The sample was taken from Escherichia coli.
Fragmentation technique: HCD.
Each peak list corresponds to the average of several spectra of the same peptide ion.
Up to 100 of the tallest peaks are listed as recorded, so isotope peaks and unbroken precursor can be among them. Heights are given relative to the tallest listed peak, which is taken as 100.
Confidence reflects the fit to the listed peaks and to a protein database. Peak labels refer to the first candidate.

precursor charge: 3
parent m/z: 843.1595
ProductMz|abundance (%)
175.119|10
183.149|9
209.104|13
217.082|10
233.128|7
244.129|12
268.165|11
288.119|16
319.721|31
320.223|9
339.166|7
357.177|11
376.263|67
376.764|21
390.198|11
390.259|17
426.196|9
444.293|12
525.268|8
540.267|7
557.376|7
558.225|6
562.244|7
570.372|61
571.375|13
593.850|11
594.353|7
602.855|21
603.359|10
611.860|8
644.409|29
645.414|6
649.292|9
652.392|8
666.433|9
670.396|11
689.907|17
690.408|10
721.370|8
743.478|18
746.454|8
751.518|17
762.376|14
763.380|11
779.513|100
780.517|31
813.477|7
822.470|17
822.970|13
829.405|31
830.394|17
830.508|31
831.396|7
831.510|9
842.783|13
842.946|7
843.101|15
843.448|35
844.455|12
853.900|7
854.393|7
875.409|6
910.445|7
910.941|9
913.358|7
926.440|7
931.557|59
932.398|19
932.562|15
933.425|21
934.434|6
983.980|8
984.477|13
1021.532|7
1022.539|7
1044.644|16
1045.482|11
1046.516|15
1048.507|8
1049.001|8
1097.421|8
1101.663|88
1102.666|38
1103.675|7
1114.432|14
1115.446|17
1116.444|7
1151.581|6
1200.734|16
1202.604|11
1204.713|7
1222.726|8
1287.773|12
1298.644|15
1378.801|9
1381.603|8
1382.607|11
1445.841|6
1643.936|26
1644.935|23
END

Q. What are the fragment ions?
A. y1+ 175.119; y4+ 444.293; y5+ 557.376; y6+ 644.409; y7+ 743.478; y8+ 830.508; y9+ 931.557; y10+ 1044.644; y11+ 1101.663; y12+ 1200.734; y13+ 1287.773; y15+ 1445.841; y17+ 1643.936; y17++ 822.470; y8-NH3+ 813.477; int SVG 244.129; int PTGT 357.177; y6+ iso1 645.414; y17++ iso1 822.970; y8+ iso1 831.510; y9+ iso1 932.562; y11+ iso1 1102.666; y11+ iso2 1103.675; y17+ iso1 1644.935

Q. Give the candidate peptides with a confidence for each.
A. SRIIM(cam)LIPTGTSVGLTSVSLGVIR
Confidence: 90%
Lower-ranked matches: (cam)-SRIIMLIPTGTSVGLTSVSLGVIR (5%)
The site of the modification is ambiguous.

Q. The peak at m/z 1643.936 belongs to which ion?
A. It is y17+ at m/z 1643.936: the last 17 residues (PTGTSVGLTSVSLGVIR), charge 1+.

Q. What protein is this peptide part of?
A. Phosphate acetyltransferase (pta, P0A9M8), residues 2 to 25.

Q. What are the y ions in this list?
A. y1, y4, y5, y6, y7, y8, y9, y10, y11, y12, y13, y15 and y17.